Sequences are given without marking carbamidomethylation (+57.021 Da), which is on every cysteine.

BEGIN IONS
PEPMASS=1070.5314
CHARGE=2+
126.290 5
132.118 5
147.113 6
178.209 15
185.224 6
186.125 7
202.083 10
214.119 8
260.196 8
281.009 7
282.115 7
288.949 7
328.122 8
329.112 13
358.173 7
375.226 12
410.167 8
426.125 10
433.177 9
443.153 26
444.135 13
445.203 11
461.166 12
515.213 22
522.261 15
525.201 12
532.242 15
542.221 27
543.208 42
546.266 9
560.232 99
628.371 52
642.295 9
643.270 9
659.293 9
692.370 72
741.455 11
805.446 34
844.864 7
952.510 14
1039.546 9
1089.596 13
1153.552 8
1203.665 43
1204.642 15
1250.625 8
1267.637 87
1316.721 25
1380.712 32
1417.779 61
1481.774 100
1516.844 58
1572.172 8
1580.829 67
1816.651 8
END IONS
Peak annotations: 147.11: y1; 186.13: NV-CO internal; 202.08: SN internal; 214.12: NV internal; 260.20: y2; 329.11: b4-H2O; 358.17: GSNV internal; 375.23: y3; 433.18: GLM[Oxidation]D internal; 443.15: b5-H2O; 444.14: b5-NH3; 461.17: b5; 522.26: y4; 542.22: b6-H2O; 543.21: b6-NH3; 560.23: b6; 628.37: y6-CH4SO; 659.29: b7; 692.37: y6; 741.46: y7-CH4SO; 805.45: y7; 952.51: y8; 1039.55: y9; 1089.60: y10-CH4SO; 1250.63: y11-NH3; 1267.64: y11; 1316.72: y12-CH4SO; 1380.71: y12; 1417.78: y13-CH4SO; 1481.77: y13; 1516.84: y14-CH4SO; 1580.83: y14
Putative IDs: {"DSGSNVVTINNSFIGLM[Oxidation]DLK": "99%"}
Explained intensity: 79% | Bonds covered: 13 of 19 | Source protein: Sortilin-related receptor (LOC113495973, A0A7E5VR08) | Position in protein: 1175-1194 | Protein's organism: Trichoplusia ni | Measured neutral mass: 2139.048 Da

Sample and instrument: Species listed for the study: Spodoptera frugiperda and Trichoplusia ni. The proteins underwent trypsin digestion. These are deconvoluted peaks, so an ion of higher charge, the precursor included, can appear at its 1+ m/z.